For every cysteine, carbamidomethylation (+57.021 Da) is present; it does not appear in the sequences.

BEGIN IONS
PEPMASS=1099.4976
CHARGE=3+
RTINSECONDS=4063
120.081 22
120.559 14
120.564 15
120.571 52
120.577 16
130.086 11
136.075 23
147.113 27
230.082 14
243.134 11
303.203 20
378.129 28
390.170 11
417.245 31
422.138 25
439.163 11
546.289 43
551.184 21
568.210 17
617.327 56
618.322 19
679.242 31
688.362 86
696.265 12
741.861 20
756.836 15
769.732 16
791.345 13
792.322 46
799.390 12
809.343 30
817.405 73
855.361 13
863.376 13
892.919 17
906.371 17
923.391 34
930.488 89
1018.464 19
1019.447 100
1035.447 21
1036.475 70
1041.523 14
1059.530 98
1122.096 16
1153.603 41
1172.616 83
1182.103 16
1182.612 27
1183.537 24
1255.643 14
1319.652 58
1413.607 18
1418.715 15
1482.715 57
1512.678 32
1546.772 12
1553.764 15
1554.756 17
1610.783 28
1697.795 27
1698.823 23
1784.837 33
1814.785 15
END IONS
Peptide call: QYM[Oxidation]EQLNIFDDVSSGAYM[Oxidation]LELEAAENGVK, 90%
Chemical formula: C142H218N34O52S2; Bonds covered: 24 of 28; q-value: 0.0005; Source protein: Chromosome condensation protein dpy-27 (dpy-27, P48996)
Annotated peaks: y1 147.113; y3 303.203; y4 417.245; y5 546.289; y6 617.327; y7 688.362; y8 817.405; y9 930.488; y10 1059.530; y11 1172.616; y12 1319.652; y13 1482.715; y13++ 741.861; y14 1553.764; y15 1610.783; y16 1697.795; y17 1784.837; y17++ 892.919; b3 439.163; b4 568.210; b5 696.265; b6 809.343; b7 923.391; b8 1036.475; b9 1183.537; b11 1413.607; b12 1512.678; b16 1814.785; y1-NH3 130.086; y8-H2O 799.390; y10-H2O 1041.523; y13-CH4SO 1418.715; y15-CH4SO 1546.772; b3-NH3 422.138; b4-NH3 551.184; b5-NH3 679.242; b6-H2O 791.345; b6-NH3 792.322; b7-NH3 906.371; b8-H2O 1018.464; b8-NH3 1019.447; int(LE) 243.134; int(FDD) 378.129; int(M[Oxidation]LE) 390.170; imm F 120.081; imm Y 136.075; y14 iso1 1554.756

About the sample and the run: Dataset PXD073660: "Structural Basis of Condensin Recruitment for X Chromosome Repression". In terms of species, the sample is from Caenorhabditis elegans. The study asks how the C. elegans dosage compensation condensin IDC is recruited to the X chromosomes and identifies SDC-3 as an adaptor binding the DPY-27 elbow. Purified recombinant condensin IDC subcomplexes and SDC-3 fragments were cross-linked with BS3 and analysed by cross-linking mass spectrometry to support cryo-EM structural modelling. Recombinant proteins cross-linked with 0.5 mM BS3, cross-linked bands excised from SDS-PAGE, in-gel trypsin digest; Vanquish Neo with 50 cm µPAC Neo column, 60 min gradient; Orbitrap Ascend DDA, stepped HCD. Digestion protease: trypsin. Tandem mass spectra were obtained on Orbitrap Ascend.